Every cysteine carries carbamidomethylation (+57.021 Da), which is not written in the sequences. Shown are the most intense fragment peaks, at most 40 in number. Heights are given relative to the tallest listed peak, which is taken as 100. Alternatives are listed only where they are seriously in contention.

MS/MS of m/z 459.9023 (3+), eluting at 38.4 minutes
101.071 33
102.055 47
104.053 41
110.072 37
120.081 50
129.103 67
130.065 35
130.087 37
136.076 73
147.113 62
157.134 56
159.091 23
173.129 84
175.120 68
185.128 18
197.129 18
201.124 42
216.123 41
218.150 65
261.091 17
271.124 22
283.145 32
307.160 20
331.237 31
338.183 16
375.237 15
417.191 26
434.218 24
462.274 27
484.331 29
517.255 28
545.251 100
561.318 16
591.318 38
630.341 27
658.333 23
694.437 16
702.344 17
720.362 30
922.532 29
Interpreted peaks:
m/z 147.113: y1+ +K
m/z 218.150: y2+ +A
m/z 331.237: y3+ +L
m/z 462.274: y4+ +M
m/z 591.318: y5+ +E
m/z 720.362: y6+ +E
m/z 417.191: b3+ +MRE
m/z 545.251: b4+ +Q
m/z 658.333: b5+ +L
m/z 129.103: y1-H2O+
m/z 130.087: y1-NH3+
m/z 201.124: y2-NH3+
m/z 702.344: y6-H2O+
m/z 271.124: b2-NH3+
m/z 517.255: a4+
m/z 630.341: a5+
m/z 101.071: Imm-Q
m/z 102.055: Imm-E
m/z 104.053: Imm-M
Plausible peptides:
#1 MREQLEEMLAK [99%]
Modified residues: none; Chemical formula: C57H100N16O19S2; Error: +4.2 ppm; Organism: Streptomyces peucetius

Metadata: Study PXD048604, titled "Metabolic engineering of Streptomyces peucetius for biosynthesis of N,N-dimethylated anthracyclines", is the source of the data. Sample source (organism): Streptomyces peucetius subsp. caesius. Proteins were subjected to digestion with trypsin. Data were collected with HCD fragmentation on Q Exactive HF.